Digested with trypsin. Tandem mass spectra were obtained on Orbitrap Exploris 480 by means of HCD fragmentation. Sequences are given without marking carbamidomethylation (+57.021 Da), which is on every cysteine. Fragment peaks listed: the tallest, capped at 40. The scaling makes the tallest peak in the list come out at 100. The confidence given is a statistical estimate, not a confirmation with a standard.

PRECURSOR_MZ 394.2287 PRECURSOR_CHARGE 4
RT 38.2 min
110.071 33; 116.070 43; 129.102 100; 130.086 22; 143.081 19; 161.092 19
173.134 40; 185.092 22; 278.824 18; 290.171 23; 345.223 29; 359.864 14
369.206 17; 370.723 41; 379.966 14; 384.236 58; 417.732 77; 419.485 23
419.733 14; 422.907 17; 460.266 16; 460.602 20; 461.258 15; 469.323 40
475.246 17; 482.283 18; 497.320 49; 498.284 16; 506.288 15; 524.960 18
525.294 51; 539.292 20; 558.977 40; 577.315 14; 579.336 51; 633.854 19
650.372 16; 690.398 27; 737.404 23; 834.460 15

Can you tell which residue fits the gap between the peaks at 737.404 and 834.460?
Observed 97.056, residue mass 97.053, matched to proline (P).

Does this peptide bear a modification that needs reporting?
The answer is no.

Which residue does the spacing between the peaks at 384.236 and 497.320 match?
The difference is 113.084, which corresponds to leucine or isoleucine (L/I), residue mass 113.084.

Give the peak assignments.
345.22: y3 +GLR; 482.28: y4 +H; 579.34: y5 +P; 290.17: y5++; 650.37: y6 +A; 737.40: y7 +S; 369.21: y7++; 834.46: y8 +P; 417.73: y8++; 278.82: y8+++; 475.25: y9++ +D; 539.29: y10++ +K; 359.86: y10+++; 384.24: b4; 497.32: b5 +I; 370.72: b7++ +KD; 498.28: b10++ +PSA; 469.32: a5; 185.09: internal PS; 110.07: imm H

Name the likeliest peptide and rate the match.
RGVAIKDPSAPHGLR (firm)

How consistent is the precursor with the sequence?
The calculated value is m/z 394.2285, and the resulting error is +0.5 ppm.